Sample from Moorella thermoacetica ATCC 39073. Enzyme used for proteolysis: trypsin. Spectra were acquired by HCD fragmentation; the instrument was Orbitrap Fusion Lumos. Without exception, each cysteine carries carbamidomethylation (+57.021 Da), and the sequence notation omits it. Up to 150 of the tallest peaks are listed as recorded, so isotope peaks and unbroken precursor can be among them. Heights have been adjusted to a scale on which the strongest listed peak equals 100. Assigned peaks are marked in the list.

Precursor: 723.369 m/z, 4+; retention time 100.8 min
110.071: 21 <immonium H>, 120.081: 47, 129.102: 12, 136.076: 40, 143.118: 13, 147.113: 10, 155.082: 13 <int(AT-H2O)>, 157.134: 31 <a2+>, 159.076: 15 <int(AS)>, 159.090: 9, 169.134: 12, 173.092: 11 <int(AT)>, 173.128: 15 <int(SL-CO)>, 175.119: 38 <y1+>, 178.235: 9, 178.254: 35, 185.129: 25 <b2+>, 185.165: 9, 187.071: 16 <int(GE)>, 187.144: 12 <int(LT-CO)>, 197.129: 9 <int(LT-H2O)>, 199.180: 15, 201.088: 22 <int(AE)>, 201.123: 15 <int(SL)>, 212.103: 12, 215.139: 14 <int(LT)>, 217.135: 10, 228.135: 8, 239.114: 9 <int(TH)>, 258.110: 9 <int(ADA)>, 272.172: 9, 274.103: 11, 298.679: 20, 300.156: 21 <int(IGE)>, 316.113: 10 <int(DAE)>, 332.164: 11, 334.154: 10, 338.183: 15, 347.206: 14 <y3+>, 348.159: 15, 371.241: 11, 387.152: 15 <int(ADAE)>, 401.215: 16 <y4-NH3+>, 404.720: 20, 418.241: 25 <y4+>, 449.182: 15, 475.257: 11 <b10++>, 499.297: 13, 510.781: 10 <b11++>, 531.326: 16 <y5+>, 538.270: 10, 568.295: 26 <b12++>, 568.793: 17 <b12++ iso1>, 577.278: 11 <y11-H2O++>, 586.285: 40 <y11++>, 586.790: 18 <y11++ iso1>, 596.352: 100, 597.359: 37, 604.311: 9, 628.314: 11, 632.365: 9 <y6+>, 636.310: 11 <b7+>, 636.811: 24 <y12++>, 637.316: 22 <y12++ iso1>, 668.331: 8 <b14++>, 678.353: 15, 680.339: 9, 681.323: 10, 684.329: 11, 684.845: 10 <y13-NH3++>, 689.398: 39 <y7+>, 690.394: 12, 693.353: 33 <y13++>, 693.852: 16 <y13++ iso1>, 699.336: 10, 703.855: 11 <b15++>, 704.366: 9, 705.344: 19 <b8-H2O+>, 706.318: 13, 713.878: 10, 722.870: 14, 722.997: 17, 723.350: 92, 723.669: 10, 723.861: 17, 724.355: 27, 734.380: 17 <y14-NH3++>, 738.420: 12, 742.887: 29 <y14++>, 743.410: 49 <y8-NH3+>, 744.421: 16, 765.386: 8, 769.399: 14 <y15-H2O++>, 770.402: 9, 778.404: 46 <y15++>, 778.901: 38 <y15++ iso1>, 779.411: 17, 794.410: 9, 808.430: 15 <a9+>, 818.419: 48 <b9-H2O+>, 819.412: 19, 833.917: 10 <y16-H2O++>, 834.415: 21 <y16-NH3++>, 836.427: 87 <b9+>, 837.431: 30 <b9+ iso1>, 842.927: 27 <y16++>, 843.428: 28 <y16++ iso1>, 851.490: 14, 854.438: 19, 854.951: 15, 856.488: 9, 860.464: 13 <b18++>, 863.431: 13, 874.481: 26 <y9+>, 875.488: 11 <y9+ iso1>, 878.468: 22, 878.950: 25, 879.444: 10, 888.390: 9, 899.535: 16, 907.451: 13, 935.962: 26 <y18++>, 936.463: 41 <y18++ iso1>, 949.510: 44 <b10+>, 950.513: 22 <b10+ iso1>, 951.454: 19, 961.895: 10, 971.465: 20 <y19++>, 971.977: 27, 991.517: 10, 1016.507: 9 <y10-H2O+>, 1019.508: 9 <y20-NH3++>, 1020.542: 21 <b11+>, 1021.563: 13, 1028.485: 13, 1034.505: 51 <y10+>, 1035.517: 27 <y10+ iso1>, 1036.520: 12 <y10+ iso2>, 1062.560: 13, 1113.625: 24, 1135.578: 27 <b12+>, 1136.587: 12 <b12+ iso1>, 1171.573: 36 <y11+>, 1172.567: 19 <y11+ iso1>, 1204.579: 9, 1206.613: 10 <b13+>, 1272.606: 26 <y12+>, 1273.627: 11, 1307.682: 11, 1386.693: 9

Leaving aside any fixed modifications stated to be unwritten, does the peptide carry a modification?
No modification to report.

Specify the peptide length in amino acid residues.
The peptide is 29 residues long.

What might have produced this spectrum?
AIGEHGASLLADAEAVLTHCNAGTLATAR
Posterior probability: 99%

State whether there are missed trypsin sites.
No missed sites.

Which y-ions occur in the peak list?
y1, y3, y4, y5, y6, y7, y9, y10, y11, y12, y13, y14, y15, y16, y18 and y19.

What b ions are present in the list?
b2, b7, b9, b10, b11, b12, b13, b14, b15 and b18.